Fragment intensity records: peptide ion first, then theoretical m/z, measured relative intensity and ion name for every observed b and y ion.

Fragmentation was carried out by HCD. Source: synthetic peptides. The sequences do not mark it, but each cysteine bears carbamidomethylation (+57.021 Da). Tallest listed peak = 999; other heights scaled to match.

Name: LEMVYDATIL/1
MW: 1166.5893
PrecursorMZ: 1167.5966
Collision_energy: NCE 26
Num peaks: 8
243.1339 470 b(2)
374.1744 911 b(3)
473.2428 999 b(4)
636.3062 470 b(5)
751.3331 735 b(6)
822.3702 852 b(7)
923.4179 940 b(8)
1036.5020 353 b(9)

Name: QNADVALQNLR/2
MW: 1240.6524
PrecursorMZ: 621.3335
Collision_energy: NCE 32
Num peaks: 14
175.1190 110 y(1)
243.1088 160 b(2)
288.2030 50 y(2)
314.1459 70 b(3)
402.2459 130 y(3)
429.1729 40 b(4)
528.2413 10 b(5)
530.3045 310 y(4)
643.3886 480 y(5)
714.4257 999 y(6)
813.4941 390 y(7)
928.5211 300 y(8)
999.5582 330 y(9)
1113.6011 70 y(10)

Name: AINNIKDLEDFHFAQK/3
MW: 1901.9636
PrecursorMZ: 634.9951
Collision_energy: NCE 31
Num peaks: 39
147.1128 529 y(1)
185.1284 589 b(2)
247.1421 20 y(4)^2
275.1714 140 y(2)
299.1714 190 b(3)
315.6715 390 y(5)^2
346.2085 360 y(3)
385.2138 60 b(7)^2
389.2057 470 y(6)^2
413.2143 330 b(4)
446.7192 120 y(7)^2
493.2769 699 y(4)
511.2405 50 y(8)^2
526.2984 180 b(5)
563.7906 30 b(10)^2
567.7825 150 y(9)^2
625.2960 210 y(10)^2
630.3358 480 y(5)
654.3933 30 b(6)
689.3435 699 y(11)^2
705.8542 230 b(12)^2
745.8856 230 y(12)^2
769.4203 230 b(7)
777.4042 320 y(6)
779.3884 150 b(13)^2
802.9070 260 y(13)^2
814.9070 100 b(14)^2
859.9285 999 y(14)^2
878.9363 80 b(15)^2
882.5043 80 b(8)
892.4312 320 y(7)
916.4705 60 y(15)^2
1011.5469 30 b(9)
1021.4738 220 y(8)
1126.5739 210 b(10)
1134.5579 180 y(9)
1249.5848 360 y(10)
1273.6423 80 b(11)
1377.6797 190 y(11)

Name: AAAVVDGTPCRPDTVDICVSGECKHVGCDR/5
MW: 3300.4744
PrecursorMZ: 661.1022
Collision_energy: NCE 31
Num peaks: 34
143.0815 579 b(2)
175.1190 368 y(1)
214.1186 999 b(3)
313.1870 473 b(4)
372.1663 105 y(6)^2
435.5205 53 y(11)^3
507.1980 447 y(4)
516.2291 105 y(8)^2
521.8869 79 y(13)^3
559.5815 53 y(14)^3
597.9239 53 y(15)^3
606.2664 237 y(5)
609.2612 289 y(10)^2
652.7772 894 y(11)^2
685.3515 53 b(8)
702.3113 473 y(12)^2
743.3253 421 y(6)
782.3267 552 y(13)^2
787.3562 53 y(20)^3
838.8687 237 y(14)^2
871.4203 105 y(7)
873.0507 868 y(22)^3
896.3822 263 y(15)^2
899.4124 53 b(25)^3
925.7404 263 y(24)^3
942.4349 184 b(10)
964.0827 500 y(25)^3
996.4402 79 y(17)^2
997.1055 131 y(26)^3
1031.4509 105 y(8)
1102.4801 79 y(19)^2
1217.5150 79 y(10)
1304.5470 184 y(11)
1403.6155 79 y(12)

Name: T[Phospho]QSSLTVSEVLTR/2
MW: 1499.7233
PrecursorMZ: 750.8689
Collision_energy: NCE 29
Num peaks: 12
175.1190 110 y(1)
276.1666 100 y(2)
310.0799 70 b(2)
389.2507 140 y(3)
488.3191 140 y(4)
617.3617 130 y(5)
704.3937 729 y(6)
803.4622 460 y(7)
904.5098 999 y(8)
1017.5939 340 y(9)
1104.6259 649 y(10)
1191.6580 380 y(11)

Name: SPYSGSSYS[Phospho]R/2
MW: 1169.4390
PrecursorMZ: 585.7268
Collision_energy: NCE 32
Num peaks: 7
175.1190 250 y(1)
185.0921 999 b(2)
348.1554 460 b(3)
435.1874 170 b(4)
736.2662 160 y(6)
823.2982 300 y(7)
986.3615 140 y(8)

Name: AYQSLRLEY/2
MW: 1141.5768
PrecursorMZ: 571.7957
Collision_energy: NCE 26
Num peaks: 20
182.0812 450 y(1)
235.1077 749 b(2)
311.1237 50 y(2)
360.1954 30 b(6)^2
363.1663 170 b(3)
416.7374 20 b(7)^2
424.2078 40 y(3)
450.1983 50 b(4)
454.7455 320 y(7)^2
481.2587 130 b(8)^2
536.2771 110 y(8)^2
563.2824 110 b(5)
580.3090 180 y(4)
693.3930 180 y(5)
719.3835 120 b(6)
780.4250 999 y(6)
832.4676 180 b(7)
908.4836 899 y(7)
961.5101 340 b(8)
1071.5470 10 y(8)

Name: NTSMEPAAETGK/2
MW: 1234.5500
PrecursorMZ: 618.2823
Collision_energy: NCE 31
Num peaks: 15
147.1128 40 y(1)
204.1343 40 y(2)
216.0979 500 b(2)
303.1299 60 b(3)
305.1819 120 y(3)
337.1794 50 y(7)^2
434.1704 20 b(4)
434.2245 80 y(4)
505.2617 80 y(5)
563.2130 30 b(5)
576.2988 50 y(6)
673.3515 999 y(7)
802.3941 270 y(8)
933.4346 320 y(9)
1020.4666 589 y(10)

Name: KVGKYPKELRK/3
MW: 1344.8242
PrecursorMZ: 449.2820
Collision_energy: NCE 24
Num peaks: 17
228.1707 20 b(2)
285.1921 10 b(3)
385.7478 80 y(6)^2
401.2527 110 b(7)^2
413.2871 10 b(4)
416.2980 40 y(3)
465.7740 20 b(8)^2
467.2794 50 y(7)^2
531.3269 20 y(8)^2
545.3406 120 y(4)
559.8376 569 y(9)^2
576.3504 20 b(5)
600.3666 30 b(10)^2
609.3719 999 y(10)^2
673.4355 20 y(5)
770.4883 60 y(6)
933.5516 10 y(7)

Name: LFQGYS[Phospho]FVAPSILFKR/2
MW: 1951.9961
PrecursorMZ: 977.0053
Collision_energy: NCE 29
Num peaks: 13
175.1190 170 y(1)
261.1598 120 b(2)
303.2139 60 y(2)
389.2183 110 b(3)
446.2398 80 b(4)
450.2823 120 y(3)
563.3664 180 y(4)
763.4825 50 y(6)
860.5353 999 y(7)
931.5724 979 y(8)
1030.6407 330 y(9)
1177.7092 180 y(10)
1344.7075 50 y(11)

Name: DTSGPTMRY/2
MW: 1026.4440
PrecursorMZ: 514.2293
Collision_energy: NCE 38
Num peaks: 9
182.0812 30 y(1)
217.0819 200 b(2)
334.1653 310 y(5)^2
338.1823 70 y(2)
469.2228 220 y(3)
570.2704 370 y(4)
667.3232 629 y(5)
724.3447 679 y(6)
811.3767 999 y(7)

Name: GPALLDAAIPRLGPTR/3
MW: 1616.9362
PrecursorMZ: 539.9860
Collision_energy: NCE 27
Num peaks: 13
155.0815 120 b(2)
226.1186 220 b(3)
339.2027 110 b(4)
398.7430 40 y(7)^2
452.2867 60 b(5)
455.2851 40 y(8)^2
490.8036 50 y(9)^2
526.3222 230 y(10)^2
567.3137 10 b(6)
583.8356 609 y(11)^2
640.3777 999 y(12)^2
696.9197 420 y(13)^2
732.4383 440 y(14)^2

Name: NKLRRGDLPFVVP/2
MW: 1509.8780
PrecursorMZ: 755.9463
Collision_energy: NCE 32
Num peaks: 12
116.0706 115 y(1)
215.1390 77 y(2)
420.7436 269 b(7)^2
477.2856 38 b(8)^2
599.3462 269 b(10)^2
634.8773 577 y(11)^2
648.8804 884 b(11)^2
668.4315 38 b(5)
671.4127 77 y(6)
698.4146 999 b(12)^2
698.9248 538 y(12)^2
840.4799 269 b(7)